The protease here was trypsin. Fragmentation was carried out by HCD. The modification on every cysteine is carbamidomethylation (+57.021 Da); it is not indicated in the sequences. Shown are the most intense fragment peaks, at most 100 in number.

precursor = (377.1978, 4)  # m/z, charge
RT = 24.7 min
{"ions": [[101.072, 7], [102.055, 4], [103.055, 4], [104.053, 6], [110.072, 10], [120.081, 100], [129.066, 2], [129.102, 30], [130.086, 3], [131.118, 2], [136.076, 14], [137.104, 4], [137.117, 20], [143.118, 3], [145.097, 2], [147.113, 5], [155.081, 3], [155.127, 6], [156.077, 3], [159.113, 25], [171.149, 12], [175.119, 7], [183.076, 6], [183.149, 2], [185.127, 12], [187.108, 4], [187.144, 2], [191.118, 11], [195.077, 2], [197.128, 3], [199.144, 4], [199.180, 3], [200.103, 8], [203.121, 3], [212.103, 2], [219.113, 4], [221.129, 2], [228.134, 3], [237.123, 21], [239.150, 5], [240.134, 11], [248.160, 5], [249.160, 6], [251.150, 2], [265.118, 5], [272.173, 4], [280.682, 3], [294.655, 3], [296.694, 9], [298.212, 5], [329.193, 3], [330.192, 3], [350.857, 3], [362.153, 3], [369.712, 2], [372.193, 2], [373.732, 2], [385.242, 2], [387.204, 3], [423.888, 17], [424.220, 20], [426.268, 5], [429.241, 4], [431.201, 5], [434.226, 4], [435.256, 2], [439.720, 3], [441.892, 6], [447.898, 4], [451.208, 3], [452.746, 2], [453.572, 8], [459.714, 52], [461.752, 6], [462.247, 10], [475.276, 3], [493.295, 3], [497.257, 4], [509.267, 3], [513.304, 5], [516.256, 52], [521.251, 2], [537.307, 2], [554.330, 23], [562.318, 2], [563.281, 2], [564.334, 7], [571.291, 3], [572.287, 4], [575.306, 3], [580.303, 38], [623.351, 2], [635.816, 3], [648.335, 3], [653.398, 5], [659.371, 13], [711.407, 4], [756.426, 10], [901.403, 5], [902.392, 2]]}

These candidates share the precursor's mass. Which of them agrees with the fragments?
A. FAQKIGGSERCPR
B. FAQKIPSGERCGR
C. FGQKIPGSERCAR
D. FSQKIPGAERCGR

FAQKIGGSERCPR, choice A.

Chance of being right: 99%
Assignments: 175.119 y1; 272.173 y2; 294.655 y4^2; 431.201 y7^2; 459.714 y8^2; 516.256 y9^2; 580.303 y10^2; 387.204 y10^3; 453.572 y12^3; 219.113 b2; 901.403 y8-NH3; 635.816 y11-NH3^2; 191.118 a2; 228.134 int IGG; 101.072 imm(Q); 102.055 imm(E); 120.081 imm(F)